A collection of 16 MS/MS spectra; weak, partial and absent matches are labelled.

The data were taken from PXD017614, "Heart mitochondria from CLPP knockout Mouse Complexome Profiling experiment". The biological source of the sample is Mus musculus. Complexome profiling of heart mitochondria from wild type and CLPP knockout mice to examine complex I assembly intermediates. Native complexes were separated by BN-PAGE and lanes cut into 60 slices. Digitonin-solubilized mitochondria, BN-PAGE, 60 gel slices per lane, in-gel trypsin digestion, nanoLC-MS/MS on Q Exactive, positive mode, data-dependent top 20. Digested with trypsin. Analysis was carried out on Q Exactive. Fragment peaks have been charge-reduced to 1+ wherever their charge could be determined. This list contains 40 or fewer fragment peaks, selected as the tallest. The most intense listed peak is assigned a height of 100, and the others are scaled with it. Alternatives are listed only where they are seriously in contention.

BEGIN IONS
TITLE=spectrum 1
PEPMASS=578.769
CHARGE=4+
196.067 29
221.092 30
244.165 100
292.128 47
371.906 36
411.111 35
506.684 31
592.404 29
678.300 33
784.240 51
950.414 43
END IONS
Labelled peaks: y2 +PK 244.165 | y8 950.414 | b2 +QY 292.128 | int(YG) 221.092
Top candidate: QYFDFLSAYGAVSQGHC[+57.0215]HPK
Chance of being right: 0.60

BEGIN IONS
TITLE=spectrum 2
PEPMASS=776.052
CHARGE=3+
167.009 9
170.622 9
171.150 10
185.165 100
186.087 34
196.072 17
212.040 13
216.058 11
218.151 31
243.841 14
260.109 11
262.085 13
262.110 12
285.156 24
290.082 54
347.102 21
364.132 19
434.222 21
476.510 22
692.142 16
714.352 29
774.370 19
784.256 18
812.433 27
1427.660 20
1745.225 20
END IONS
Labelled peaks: y2 +AK 218.151 | y4 +TD 434.222 | y7 +HLQ 812.433 | y12 1427.660 | y12^2+ 714.352 | a2 185.165 | int(GQV) 285.156 | int(C[+57.0215]EG) 347.102
Top candidate: LVC[+57.0215]EGQVLPEM[+15.9949]EIHLQTDAK
Chance of being right: 0.60

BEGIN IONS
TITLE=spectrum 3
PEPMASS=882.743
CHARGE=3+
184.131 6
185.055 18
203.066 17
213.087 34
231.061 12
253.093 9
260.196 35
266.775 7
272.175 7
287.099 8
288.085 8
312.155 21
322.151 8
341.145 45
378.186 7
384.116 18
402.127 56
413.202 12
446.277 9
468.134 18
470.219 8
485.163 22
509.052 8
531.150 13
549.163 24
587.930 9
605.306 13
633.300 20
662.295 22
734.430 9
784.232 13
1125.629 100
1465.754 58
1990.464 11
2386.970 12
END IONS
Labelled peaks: y2 +LK 260.196 | y3 +W 446.277 | y10 1125.629 | y13 +PQD 1465.754 | b2 +DD 231.061 | b3 +G 288.085 | b4 +N 402.127 | b5 +M[+15.9949] 549.163 | b4-H2O 384.116 | b5-CH4SO 485.163 | b5-H2O 531.150 | a2 203.066 | int(PD) 213.087 | int(DGN) 287.099 | int(PDV) 312.155 | int(PSH) 322.151 | int(PQD) 341.145 | int(PSLD) 413.202 | int(PDVPSH) 633.300 | int(PSHPQD) 662.295
Top candidate: DDGNM[+15.9949]PDVPSHPQDPLGPSLDWLK
Chance of being right: 0.90

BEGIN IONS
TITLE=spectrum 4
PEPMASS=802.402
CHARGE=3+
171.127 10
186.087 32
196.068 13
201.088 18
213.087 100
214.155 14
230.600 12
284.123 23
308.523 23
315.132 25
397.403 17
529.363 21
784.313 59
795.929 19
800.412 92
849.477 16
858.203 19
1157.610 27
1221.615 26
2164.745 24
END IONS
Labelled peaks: y10 1221.615 | b3 +GGA 186.087 | b4 +E 315.132 | y10-CH4SO 1157.610
Top candidate: GGAEVQIFAPDVPQM[+15.9949]HVIDHTK
Chance of being right: 0.60

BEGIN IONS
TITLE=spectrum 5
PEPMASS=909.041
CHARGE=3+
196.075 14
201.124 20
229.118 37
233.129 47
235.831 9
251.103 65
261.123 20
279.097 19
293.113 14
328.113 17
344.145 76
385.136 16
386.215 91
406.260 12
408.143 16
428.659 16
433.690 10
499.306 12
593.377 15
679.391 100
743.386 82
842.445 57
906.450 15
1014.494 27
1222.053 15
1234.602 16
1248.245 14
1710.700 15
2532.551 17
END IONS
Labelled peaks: y3 +PNR 386.215 | y6 +PM[+15.9949]L 743.386 | y7 +Y 906.450 | b2 +VE 229.118 | b3 +D 344.145 | y6-CH4SO 679.391 | y9-CH4SO 1014.494 | a2 201.124 | int(PDD) 328.113 | int(PDDG) 385.136 | int(EDY) 408.143
Top candidate: VEDYEPYPDDGM[+15.9949]GYGDYPM[+15.9949]LPNR
Chance of being right: 0.90

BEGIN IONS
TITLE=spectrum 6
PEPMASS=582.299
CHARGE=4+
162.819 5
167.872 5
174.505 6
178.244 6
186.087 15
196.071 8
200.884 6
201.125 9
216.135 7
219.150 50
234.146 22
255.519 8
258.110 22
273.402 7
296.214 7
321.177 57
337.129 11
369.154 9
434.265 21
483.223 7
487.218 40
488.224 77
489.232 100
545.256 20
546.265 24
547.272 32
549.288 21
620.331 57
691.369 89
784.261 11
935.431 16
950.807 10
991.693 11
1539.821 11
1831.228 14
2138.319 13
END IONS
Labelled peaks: y2 +SK 234.146 | y3 +S 321.177 | y4 +I 434.265 | y5 +D 549.288 | y6 +A 620.331 | y7 +A 691.369 | b8 935.431 | y2-H2O 216.135 | a2 219.150 | int(NA) 186.087 | int(IS) 201.125 | int(AAD) 258.110 | int(QDKD) 487.218
Top candidate: VFQDKDAMLNAAFALAADISSK
Chance of being right: 0.90

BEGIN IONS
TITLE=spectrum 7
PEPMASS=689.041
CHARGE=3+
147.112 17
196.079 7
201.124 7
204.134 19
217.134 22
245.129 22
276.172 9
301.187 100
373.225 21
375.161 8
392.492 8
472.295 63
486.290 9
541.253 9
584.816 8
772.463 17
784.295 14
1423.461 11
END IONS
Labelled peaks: y1 +K 147.112 | y2 +G 204.134 | y3 +P 301.187 | y7 772.463 | b10^2+ 541.253 | b7-NH3^2+ 375.161 | int(LS) 201.124 | int(PF-CO) 217.134 | int(PF) 245.129 | int(FK) 276.172 | int(PFK) 373.225 | int(VPFK) 472.295
Top candidate: KAQDEGHLSDIVPFKVPGK
Chance of being right: 0.90

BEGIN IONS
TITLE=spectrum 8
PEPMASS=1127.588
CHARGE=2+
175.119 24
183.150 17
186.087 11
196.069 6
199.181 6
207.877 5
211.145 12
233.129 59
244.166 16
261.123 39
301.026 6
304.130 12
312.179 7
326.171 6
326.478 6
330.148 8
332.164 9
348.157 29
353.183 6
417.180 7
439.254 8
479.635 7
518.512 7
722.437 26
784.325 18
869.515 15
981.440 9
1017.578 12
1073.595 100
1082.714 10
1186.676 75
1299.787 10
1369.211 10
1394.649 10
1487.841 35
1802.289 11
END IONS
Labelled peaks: y1 +R 175.119 | y2 +H 312.179 | y6 722.437 | y9 +GFF 1073.595 | y10 +L 1186.676 | y13 +STL 1487.841 | b2 +AN 186.087 | int(PY-CO) 233.129 | int(PY) 261.123 | int(PYS-H2O) 330.148 | int(FPS) 332.164 | int(PYS) 348.157
Top candidate: ANPYSSFSTLLGFFPSIIHR
Chance of being right: 0.90

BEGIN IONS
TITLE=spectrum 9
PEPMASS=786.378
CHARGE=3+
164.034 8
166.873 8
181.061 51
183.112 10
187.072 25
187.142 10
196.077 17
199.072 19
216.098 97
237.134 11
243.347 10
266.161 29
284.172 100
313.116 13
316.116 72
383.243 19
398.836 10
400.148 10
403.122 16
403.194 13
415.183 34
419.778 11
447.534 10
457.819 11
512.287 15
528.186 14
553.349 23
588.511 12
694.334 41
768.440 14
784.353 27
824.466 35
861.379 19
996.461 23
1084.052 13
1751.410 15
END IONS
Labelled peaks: y2 +HK 284.172 | y3 +V 383.243 | y4 +E 512.287 | y8 824.466 | b2 +SQ 216.098 | y2-H2O 266.161 | b2-NH3 199.072
Top candidate: SQSSNDTFPTAM[+15.9949]HIAAAVEVHK
Chance of being right: 0.60

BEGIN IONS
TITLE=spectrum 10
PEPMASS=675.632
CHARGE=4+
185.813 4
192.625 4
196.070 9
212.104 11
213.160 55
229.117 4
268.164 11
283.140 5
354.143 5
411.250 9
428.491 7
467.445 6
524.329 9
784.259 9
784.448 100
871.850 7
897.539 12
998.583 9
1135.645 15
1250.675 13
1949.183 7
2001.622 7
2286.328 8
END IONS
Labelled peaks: y3 +HVR 411.250 | y4 +L 524.329 | y6 +PY 784.448 | y7 +I 897.539 | y8 +T 998.583 | y9 +H 1135.645 | y10 +D 1250.675 | b2 +LV 213.160 | int(GGP) 212.104 | int(AGGP) 283.140 | int(DHT) 354.143
Top candidate: LVLAGGPLGIM[+15.9949]QAVLDHTIPYLHVR
Chance of being right: 0.90

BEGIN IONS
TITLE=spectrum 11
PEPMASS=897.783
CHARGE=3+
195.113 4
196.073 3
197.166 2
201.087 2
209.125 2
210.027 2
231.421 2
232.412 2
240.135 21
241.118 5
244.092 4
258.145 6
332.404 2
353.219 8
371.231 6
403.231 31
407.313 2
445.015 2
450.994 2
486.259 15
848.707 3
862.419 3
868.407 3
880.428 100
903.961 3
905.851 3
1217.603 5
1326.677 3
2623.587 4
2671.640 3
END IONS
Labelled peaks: y3 +LDR 403.231 | y7 880.428 | y15^2+ 903.961 | y21^2+ 1217.603 | b2 +KE 258.145 | b3 +I 371.231 | b4 +D 486.259 | y7-H2O 862.419 | b2-H2O 240.135 | b2-NH3 241.118 | b3-H2O 353.219 | b8-NH3 868.407 | int(EA) 201.087 | int(DQ) 244.092
Top candidate: KEIDQEAAVEVSQLRDPQHDLDR
Chance of being right: 0.90

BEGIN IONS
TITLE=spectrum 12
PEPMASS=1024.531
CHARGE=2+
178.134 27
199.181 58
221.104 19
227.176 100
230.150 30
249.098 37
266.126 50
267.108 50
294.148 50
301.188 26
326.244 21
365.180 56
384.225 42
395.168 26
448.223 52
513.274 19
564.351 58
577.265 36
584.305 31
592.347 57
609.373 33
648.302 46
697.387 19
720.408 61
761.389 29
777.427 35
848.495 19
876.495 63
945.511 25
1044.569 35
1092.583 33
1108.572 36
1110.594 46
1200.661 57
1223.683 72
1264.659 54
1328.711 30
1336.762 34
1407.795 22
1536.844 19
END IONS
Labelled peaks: y2 +M[+15.9949]K 294.148 | b2 +LL 227.176 | b3 +V 326.244 | b5 +EH 592.347 | b6 +Q 720.408 | b7 +G 777.427 | b8 +V 876.495 | b10 +SF 1110.594 | b11 +L 1223.683 | b12 +L 1336.762 | b13 +A 1407.795 | b14 +E 1536.844 | y2-CH4SO 230.150 | y3-CH4SO 301.188 | y4-CH4SO 448.223 | y5-CH4SO 577.265 | y6-CH4SO 648.302 | y7-CH4SO 761.389 | y10-CH4SO 1108.572 | y12-CH4SO 1264.659 | b9-H2O 945.511 | b10-H2O 1092.583 | a2 199.181 | a5 564.351 | a8 848.495 | int(EH-H2O) 249.098 | int(HQ) 266.126 | int(EH) 267.108 | int(EHQ) 395.168
Top candidate: LLVEHQGVSFLLAEM[+15.9949]AM[+15.9949]K
Chance of being right: 0.99

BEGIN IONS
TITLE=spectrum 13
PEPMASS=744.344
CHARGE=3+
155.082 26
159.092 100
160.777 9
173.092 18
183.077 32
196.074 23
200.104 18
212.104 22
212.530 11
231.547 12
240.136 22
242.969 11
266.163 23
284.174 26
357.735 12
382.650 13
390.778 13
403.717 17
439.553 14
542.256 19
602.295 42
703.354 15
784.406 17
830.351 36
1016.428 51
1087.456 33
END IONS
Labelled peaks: y2 +HK 284.174 | y4 +EE 542.256 | y6 +C[+57.0215]Q 830.351 | y7 +W 1016.428 | y8 +A 1087.456 | y2-H2O 266.163 | b2-H2O 183.077 | b5-H2O 602.295 | a2 173.092 | int(AQ) 200.104 | int(PN) 212.104 | imm. W 159.092
Top candidate: EAQKYPNAELAWC[+57.0215]QEEHK
Chance of being right: 0.90

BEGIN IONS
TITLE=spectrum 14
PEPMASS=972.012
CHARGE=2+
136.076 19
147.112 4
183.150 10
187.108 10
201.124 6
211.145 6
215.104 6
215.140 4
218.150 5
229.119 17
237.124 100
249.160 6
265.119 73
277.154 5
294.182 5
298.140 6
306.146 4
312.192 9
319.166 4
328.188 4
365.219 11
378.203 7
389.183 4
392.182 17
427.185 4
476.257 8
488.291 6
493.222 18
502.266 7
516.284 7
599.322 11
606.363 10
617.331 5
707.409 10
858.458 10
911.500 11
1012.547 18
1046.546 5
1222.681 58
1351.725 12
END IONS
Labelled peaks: y1 +K 147.112 | y2 +A 218.150 | y3 +F 365.219 | y5 +LQ 606.363 | y6 +T 707.409 | y8 +GF 911.500 | y9 +T 1012.547 | y11 +PI 1222.681 | y12 +E 1351.725 | b2 +TY 265.119 | b3 +L 378.203 | y2-NH3 201.124 | a2 237.124 | int(PI-CO) 183.150 | int(DV-CO) 187.108 | int(PI) 211.145 | int(DV) 215.104 | int(IT) 215.140 | int(LD) 229.119 | int(YL-CO) 249.160 | int(YL) 277.154 | int(PIT-H2O) 294.182 | int(TGF) 306.146 | int(PIT) 312.192 | int(LDV) 328.188 | int(YLD) 392.182 | int(PITGF) 516.284 | int(PITGFT) 617.331 | imm. Y 136.076
Top candidate: TYLDVEPITGFTLQFAK
Chance of being right: 0.99

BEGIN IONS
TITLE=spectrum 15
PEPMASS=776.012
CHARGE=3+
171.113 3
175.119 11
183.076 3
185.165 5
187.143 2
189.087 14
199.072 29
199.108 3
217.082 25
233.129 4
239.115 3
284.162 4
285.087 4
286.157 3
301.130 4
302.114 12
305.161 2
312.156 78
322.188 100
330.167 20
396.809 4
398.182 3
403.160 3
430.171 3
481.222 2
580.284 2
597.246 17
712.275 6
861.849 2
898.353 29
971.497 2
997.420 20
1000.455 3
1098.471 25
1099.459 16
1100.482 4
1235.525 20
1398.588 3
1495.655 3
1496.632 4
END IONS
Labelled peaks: y1 +R 175.119 | y2 +F 322.188 | y4 +C[+57.0215]D 597.246 | y5 +D 712.275 | y6 +W 898.353 | y7 +V 997.420 | y8 +T 1098.471 | y9 +H 1235.525 | y10 +Y 1398.588 | y11 +P 1495.655 | b2 +DT 217.082 | b3 +L 330.167 | y2-NH3 305.161 | b2-H2O 199.072 | b3-H2O 312.156 | a2 189.087 | int(TP-CO) 171.113 | int(TP) 199.108 | int(HT) 239.115 | int(VW) 286.157 | int(YH) 301.130 | int(WD) 302.114 | int(PYH) 398.182 | int(WDT) 403.160
Top candidate: DTLVWDTPYHTVWDC[+57.0215]DFR
Chance of being right: 0.99

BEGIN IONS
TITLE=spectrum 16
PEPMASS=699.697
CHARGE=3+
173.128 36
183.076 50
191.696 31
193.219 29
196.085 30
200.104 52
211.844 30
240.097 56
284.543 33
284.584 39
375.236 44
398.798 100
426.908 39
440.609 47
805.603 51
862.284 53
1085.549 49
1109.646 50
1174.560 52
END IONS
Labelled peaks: y3 +SIR 375.236 | b2 +AQ 200.104 | b2-NH3 183.076
Top candidate: AQQEITVQQLM[+15.9949]AHLDSIR
Chance of being right: 0.60